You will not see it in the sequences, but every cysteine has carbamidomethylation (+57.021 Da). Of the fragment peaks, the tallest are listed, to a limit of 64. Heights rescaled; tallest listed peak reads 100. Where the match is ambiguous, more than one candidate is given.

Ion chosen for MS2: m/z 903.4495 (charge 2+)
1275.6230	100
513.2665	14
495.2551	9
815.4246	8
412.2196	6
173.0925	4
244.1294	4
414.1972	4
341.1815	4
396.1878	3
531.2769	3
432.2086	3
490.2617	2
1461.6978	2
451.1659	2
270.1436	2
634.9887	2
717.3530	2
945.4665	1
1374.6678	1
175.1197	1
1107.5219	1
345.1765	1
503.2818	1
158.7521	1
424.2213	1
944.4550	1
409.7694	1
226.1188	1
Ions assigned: y1 +R (175.1197); y4 +SLD (490.2617); y7 +PLD (815.4246); y9 +YE (1107.5219); y11 +PA (1275.6230); b2 +TA (173.0925); b3 +A (244.1294); b4 +T (345.1765); b5 +S (432.2086); b6 +V (531.2769); b3-H2O (226.1188); b5-H2O (414.1972); b6-H2O (513.2665); a6 (503.2818)
Proposed sequence: TAATSVPAYEPLDSLDR (99%)
PTMs: none
Chemical formula: C78H124N20O29
Calculated monoisotopic mass: 1804.8843 Da
Precursor mass error: +0.1 ppm
Cleavages seen: 9 of 16
Species: Homo sapiens
Order not shown by the fragments: T1-A2, P7-A8, Y9-E10, P11-D13, S14-D16

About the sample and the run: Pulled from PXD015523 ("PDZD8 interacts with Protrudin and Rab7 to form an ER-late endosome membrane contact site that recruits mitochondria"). The origin of the sample is Homo sapiens. Recorded for this sample: strain: HCT116; material: cells; treatment: DSP crosslinking; extract: immunoprecipitation, on-bead tryptic digest. Cleaved with trypsin. Note that the instrument was Q Exactive Plus. Processing: isotope clusters collapsed and converted to charge 1; other peaks left as measured.